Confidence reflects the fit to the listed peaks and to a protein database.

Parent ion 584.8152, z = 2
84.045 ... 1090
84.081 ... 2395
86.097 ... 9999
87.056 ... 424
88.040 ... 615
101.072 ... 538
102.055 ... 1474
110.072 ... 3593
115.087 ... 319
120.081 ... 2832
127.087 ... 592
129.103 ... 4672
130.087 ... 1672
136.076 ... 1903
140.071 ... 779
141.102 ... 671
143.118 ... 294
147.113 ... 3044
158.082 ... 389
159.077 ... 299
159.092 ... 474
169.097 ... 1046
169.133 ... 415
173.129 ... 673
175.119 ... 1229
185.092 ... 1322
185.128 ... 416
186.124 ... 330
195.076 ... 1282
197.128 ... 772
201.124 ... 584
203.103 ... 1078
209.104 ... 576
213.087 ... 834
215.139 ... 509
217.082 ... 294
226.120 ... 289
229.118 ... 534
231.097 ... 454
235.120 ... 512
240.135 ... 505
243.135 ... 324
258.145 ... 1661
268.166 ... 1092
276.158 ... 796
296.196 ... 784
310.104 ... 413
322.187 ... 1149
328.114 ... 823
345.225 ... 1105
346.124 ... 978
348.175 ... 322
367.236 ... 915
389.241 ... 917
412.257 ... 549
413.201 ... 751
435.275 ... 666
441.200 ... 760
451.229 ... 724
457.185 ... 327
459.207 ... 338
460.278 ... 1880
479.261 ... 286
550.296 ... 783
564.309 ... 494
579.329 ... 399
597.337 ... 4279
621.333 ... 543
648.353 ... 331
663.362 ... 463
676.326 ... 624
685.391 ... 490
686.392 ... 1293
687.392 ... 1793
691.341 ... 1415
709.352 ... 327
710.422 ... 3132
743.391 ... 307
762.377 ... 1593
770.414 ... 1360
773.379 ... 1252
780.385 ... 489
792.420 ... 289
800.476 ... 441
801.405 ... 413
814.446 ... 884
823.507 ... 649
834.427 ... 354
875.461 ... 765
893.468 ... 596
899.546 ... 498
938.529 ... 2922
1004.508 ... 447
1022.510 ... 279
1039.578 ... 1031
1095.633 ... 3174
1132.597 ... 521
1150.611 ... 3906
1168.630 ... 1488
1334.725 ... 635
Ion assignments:
y1 +K: 147.113
y2 +E: 276.158
y3 +I: 389.241
y4 +A: 460.278
y5 +H: 597.337
y6 +L: 710.422
y7 +L: 823.507
y7++: 412.257
y8 +D: 938.529
y9 +T: 1039.578
b2 +ET: 231.097
b3 +D: 346.124
b4 +L: 459.207
b6 +LH: 709.352
b7 +A: 780.385
b8 +I: 893.468
b9 +E: 1022.510
y1-H2O: 129.103
y1-NH3: 130.087
y2-H2O: 258.145
y5-H2O: 579.329
b2-H2O: 213.087
b3-H2O: 328.114
b4-H2O: 441.200
b6-H2O: 691.341
b7-H2O: 762.377
b8-H2O: 875.461
b9-H2O: 1004.508
a1: 102.055
a2: 203.103
int(AI): 185.128
int(DL-CO): 201.124
int(HA): 209.104
int(IE-CO): 215.139
int(TD): 217.082
int(DL): 229.118
int(IE): 243.135
int(LHA): 322.187
int(LLHA): 435.275
int(HAIE): 451.229
int(DLLH): 479.261
immonium E-H2O: 84.045
immonium K-NH3: 84.081
immonium L/I: 86.097
immonium D: 88.040
immonium H: 110.072
Interpretation: ETDLLHAIEK (0.99)
Formula: C51H85N13O18 | Intensity explained: 58% | Bond coverage: 9 of 9 | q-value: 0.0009 | Residues whose order the peaks leave open: none

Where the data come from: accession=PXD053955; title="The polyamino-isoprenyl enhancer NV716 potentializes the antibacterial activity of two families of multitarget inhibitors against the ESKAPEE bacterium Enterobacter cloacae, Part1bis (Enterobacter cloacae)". The sample was prepared from Enterobacter cloacae. Sample details: strain: ATCC 23355; material: cell lysate; extract: streptavidin enrichment of click-labelled proteins. Proteins were proteolysed with trypsin. Instrument for these spectra: Q Exactive Plus. Fragments with a clear isotope pattern were recalculated as singly charged ions.